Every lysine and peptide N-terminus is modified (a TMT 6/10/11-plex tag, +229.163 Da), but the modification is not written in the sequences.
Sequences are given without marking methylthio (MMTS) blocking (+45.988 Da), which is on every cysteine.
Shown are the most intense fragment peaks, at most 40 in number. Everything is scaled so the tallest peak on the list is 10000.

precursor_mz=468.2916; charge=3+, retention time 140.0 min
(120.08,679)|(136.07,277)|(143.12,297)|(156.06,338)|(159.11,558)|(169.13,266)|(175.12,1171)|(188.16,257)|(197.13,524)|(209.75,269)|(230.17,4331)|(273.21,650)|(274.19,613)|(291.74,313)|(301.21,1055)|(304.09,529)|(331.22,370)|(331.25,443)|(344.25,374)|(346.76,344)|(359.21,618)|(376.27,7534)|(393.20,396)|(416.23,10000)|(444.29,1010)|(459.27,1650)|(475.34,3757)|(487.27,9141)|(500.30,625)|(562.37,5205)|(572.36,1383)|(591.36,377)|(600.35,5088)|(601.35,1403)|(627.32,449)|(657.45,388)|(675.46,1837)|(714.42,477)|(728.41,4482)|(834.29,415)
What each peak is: 376.27 [y1 +K]; 475.34 [y2 +V]; 562.37 [y3 +S]; 675.46 [y4 +L]; 301.21 [b1 +A]; 416.23 [b2 +D]; 487.27 [b3 +A]; 600.35 [b4 +L]; 728.41 [b5 +Q]; 657.45 [y4-H2O]; 273.21 [a1]; 459.27 [a3]; 572.36 [a4]; 230.17 [cleaved tag]
Proposed sequence: ADALQLSVK (confident, 99%)
Elemental formula: C57[13C]8H113N13[15N]2O18
Matched intensity: 81%
Bond coverage: 8 of 8
Precursor neutral mass: 1401.853 Da

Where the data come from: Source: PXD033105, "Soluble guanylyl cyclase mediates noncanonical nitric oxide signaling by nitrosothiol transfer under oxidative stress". Organisms in this study: Mus musculus and Rattus norvegicus. Digestion of the proteins employed trypsin. Mass spectrometer: Q Exactive HF.